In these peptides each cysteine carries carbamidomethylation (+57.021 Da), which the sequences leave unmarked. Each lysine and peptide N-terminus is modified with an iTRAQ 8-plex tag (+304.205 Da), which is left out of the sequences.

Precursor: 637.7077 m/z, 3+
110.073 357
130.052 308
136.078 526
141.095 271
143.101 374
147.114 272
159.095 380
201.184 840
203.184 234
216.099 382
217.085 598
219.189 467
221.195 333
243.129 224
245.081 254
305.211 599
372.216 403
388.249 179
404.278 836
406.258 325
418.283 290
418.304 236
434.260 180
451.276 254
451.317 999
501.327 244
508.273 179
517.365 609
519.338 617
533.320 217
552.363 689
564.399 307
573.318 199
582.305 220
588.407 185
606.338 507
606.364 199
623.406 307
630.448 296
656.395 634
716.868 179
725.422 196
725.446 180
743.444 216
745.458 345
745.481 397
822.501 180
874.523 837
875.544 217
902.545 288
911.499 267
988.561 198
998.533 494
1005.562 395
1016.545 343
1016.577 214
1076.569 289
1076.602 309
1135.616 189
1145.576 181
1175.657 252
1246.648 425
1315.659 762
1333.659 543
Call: VLLDEMAVIATK (prob. 99%)
Modifications: only the fixed ones; Theoretical neutral mass: 1910.1372 Da; Error: -18.8 ppm; Share of listed intensity explained: 29%; Bonds covered: 11 of 11; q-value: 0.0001; Precursor neutral mass: 1910.101 Da
What each peak is: [(451.317, "y1"), (552.363, "y2"), (623.406, "y3"), (418.283, "y5^2+"), (404.278, "b1"), (517.365, "b2"), (630.448, "b3"), (745.481, "b4"), (874.523, "b5"), (1005.562, "b6"), (1076.602, "b7"), (1175.657, "b8"), (305.211, "intact tag")]

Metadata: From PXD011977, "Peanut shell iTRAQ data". The sample was sourced from Arachis hypogaea. Experimental condition: run type: fraction series; material: shell; extract: high-pH reversed-phase peptide fraction; itraq channels: mixed treatment conditions. Proteolytic enzyme: trypsin. Spectra from TripleTOF 5600.